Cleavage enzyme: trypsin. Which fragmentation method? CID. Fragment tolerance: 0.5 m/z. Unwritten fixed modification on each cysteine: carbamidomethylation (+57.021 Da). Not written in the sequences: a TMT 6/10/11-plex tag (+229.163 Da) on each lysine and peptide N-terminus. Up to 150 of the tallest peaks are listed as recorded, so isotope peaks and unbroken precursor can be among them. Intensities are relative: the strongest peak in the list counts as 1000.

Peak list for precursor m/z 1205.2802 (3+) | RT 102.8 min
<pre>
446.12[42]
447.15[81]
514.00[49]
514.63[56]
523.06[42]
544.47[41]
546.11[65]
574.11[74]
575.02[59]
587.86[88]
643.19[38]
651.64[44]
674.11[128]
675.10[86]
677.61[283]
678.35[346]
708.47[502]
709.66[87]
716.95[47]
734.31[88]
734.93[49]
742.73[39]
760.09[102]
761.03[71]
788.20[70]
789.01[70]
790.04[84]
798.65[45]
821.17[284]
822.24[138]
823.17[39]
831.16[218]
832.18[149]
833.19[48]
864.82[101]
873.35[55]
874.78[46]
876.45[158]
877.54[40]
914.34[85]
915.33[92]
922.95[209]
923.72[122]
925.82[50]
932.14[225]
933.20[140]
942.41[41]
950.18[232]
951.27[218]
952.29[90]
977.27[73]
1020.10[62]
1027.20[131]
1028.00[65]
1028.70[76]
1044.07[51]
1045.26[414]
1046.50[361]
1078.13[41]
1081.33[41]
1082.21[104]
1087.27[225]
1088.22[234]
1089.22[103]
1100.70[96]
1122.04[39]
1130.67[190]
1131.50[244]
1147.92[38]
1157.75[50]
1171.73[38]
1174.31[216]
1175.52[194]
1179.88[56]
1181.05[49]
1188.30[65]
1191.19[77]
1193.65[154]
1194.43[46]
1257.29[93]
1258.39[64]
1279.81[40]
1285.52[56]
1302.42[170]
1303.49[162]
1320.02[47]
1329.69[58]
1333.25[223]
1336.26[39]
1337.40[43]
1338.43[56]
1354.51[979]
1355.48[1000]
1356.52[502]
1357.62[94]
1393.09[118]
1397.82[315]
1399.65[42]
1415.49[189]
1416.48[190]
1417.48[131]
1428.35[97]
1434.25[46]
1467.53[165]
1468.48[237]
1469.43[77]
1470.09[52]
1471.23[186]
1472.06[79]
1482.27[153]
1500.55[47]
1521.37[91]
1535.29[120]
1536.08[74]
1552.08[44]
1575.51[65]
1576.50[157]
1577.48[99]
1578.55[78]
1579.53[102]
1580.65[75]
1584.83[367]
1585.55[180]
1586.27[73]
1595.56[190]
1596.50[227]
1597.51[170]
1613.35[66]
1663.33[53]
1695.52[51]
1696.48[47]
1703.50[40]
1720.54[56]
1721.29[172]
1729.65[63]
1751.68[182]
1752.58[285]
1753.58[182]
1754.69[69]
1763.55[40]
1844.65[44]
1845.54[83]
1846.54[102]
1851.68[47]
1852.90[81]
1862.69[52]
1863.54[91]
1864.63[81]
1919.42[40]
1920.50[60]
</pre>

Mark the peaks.
y8 (674.11), y9 (821.17), y10 (950.18), y11 (1087.27), y13 (1257.29), y14 (1354.51), y14^2 (677.61), y15 (1467.53), y15^2 (734.31), y16 (1595.56), y18 (1751.68), y18^2 (876.45), y19^2 (925.82), y30^2 (1584.83), b2 (446.12), b3 (574.11), b4 (760.09), b5 (831.16), b7 (1045.26), b8 (1174.31), b9 (1302.42), b10 (1415.49), b13 (1763.55), b14 (1862.69), b18^2 (1130.67), y14-NH3 (1337.40), b7-H2O (1027.20), b14-H2O (1844.65), b6 or y10-H2O (932.14), y9 isotope (822.24), b5 isotope (832.18), y13 isotope (1258.39), b9 isotope (1303.49), y14 isotope (1355.48), b10 isotope (1416.48), y16 isotope (1596.50)

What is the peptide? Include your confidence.
SEQWATIEQLCSTVGVQLPGLHEFGAVGGSAR
Conf.: firm, 99%
Alternatives: none in contention

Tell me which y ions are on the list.
y8, y9, y10, y11, y13, y14, y15, y16, y18, y19 and y30.